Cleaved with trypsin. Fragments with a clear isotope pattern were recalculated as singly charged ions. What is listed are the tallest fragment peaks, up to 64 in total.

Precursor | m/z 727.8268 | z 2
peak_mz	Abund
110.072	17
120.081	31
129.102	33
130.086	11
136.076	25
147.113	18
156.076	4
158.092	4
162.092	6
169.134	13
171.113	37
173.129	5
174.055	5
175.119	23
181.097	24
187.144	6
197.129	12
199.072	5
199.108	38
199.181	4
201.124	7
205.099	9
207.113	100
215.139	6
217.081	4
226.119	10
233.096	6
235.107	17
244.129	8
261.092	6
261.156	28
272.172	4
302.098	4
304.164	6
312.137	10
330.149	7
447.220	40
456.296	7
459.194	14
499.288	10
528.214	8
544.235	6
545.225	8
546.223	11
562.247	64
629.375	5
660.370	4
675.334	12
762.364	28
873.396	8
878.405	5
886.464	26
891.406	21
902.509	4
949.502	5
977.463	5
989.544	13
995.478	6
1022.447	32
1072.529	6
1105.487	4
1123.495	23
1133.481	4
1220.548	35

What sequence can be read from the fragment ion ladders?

A neutral mass of 1453.639 Da follows from the precursor at m/z 727.8268 with charge 2+.

y series | from C-terminus | start H2O + H+ (19.018):
y1 147.113: +128.095 = K
y2 261.156: +114.043 = N
y ion 447.220: +186.064 = a gap that fits W, or A + D, or E + G (order open)
y ion 562.247: +115.027 = possibly D
y ion 675.334: +113.087 = L/I
y ion 762.364: +87.030 = S
y ion 891.406: +129.042 = E
y ion 1022.447: +131.041 = M
y ion 1123.495: +101.048 = T
y ion 1220.548: +97.053 = P
Whole peptide (MH+) minus the last y ion: 234.10 = a gap that fits A + Y, or F + S, or H + P (order open)

Putting the steps together: (234.10 Da)PTMESL(115.027 Da)(186.064 Da)NK. This is not a full sequence. L stands for leucine or isoleucine, which have the same mass.

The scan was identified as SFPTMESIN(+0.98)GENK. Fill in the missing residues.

SF weighs 234.100, for the gap of 234.10.
N(+0.98) weighs 115.027, for the gap of 115.027.
GE weighs 186.064, for the gap of 186.064.
Total: 1453.640 Da calculated, 1453.639 Da from the precursor.

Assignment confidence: confident
Interpreted peaks: immonium F 120.081; y1-H2O 129.102; y1-NH3 130.086; y1 147.113; int PT-CO 171.113; int SI-CO 173.129; int PT-H2O 181.097; int ES-H2O 199.072; int PT 199.108; int SI 201.124; int TM-CO 205.099; a2 207.113; int ES 217.081; int TM 233.096; b2 235.107; y2-NH3 244.129; int ME 261.092; y2 261.156; int N(+0.98)GE 302.098; a3 304.164; int PTM-H2O 312.137; int PTM 330.149; y4 447.220; int PTME 459.194; y5-H2O 544.235; y5-NH3 545.225; int PTMES 546.223; y5 562.247; y6 675.334; y7 762.364; y8-H2O 873.396; y8 891.406; y9 1022.447; y10-H2O 1105.487; y10 1123.495; y11 1220.548